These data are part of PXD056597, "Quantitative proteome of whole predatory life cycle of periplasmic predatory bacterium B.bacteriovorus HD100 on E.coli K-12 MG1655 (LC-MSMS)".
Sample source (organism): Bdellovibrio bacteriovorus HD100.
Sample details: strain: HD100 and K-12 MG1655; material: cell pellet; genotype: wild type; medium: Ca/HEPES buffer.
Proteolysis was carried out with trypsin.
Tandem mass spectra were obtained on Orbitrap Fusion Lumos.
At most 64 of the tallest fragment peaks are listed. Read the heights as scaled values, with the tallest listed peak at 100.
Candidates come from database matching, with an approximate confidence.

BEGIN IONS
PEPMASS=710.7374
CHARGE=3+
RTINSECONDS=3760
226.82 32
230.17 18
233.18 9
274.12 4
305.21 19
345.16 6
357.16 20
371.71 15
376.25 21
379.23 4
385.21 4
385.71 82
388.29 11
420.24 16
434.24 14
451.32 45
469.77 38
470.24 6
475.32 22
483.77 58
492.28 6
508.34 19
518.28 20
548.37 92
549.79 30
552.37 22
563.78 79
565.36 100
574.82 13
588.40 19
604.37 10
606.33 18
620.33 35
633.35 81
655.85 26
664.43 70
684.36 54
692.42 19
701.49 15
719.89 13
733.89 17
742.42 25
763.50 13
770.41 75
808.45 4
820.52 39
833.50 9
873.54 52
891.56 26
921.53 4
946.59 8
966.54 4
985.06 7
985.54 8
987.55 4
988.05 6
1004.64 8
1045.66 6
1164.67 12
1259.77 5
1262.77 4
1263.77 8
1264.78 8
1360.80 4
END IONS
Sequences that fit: {"(tmtpro)-DVNHPVC(cam)LAGVVGGK(tmtpro)": "99%"}
PTMs: a TMTpro tag on the N-terminus, carbamidomethylation on C7 and a TMTpro tag on K15
Calculated monoisotopic mass: 2129.1912 Da
Mass error: -0.4 ppm
Taxon: Bdellovibrio bacteriovorus
Peak labels:
y3: 565.36
b4 2+: 385.71
b3: 633.35
b7 2+: 563.78
b4: 770.41
y4: 664.43
b6 2+: 483.77
b10 2+: 684.36
y1: 451.32
y6: 820.52
b8 2+: 620.33
y7: 891.56
b9 2+: 655.85
a4: 742.42
internal PVC(cam): 357.16
whole tag: 305.21
y2: 508.34
b11 2+: 733.89
b1: 420.24
b5 2+: 434.24
y5: 763.50
y9: 1164.67
y8: 1004.64
internal PVC(cam)L: 470.24
internal C(cam)LA: 345.16
b6: 966.54
internal C(cam)L: 274.12
y11: 1360.80
Looks chimeric with: (tmtpro)-AVIIGDPK(tmtpro) (2+), giving b2 475.32, y2 548.37, b3 588.40, b4 701.49, y5 833.50, b6 873.54, y6 946.59, y7 1045.66